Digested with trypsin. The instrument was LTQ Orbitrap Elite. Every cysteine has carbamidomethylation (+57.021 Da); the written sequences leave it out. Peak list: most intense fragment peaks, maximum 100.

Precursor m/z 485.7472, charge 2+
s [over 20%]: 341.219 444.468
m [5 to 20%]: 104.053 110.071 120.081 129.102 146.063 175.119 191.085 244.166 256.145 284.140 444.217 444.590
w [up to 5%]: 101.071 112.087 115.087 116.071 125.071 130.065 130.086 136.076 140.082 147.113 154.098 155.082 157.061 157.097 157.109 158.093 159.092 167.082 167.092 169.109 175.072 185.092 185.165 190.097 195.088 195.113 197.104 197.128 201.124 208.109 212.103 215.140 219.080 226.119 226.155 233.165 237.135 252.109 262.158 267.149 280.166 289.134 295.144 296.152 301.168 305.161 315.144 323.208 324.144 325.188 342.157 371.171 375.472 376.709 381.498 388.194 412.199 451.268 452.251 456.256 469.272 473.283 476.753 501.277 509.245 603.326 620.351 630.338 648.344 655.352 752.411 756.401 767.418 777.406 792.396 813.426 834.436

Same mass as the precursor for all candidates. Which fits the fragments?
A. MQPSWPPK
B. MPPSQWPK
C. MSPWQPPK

MSPWQPPK, labeled C. Per candidate, the matched b and y ions number 3 for A, 2 for B and 8 for C.

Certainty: almost certain, 99%
Matched peaks:
147.113  y1 +K
244.166  y2 +P
341.219  y3 +P
469.272  y4 +Q
655.352  y5 +W
752.411  y6 +P
376.709  y6^2
219.080  b2 +MS
129.102  y1-H2O
130.086  y1-NH3
226.155  y2-H2O
323.208  y3-H2O
451.268  y4-H2O
452.251  y4-NH3
191.085  a2
371.171  int. SPW
412.199  int. PWQ
101.071  imm. Q
104.053  imm. M
159.092  imm. W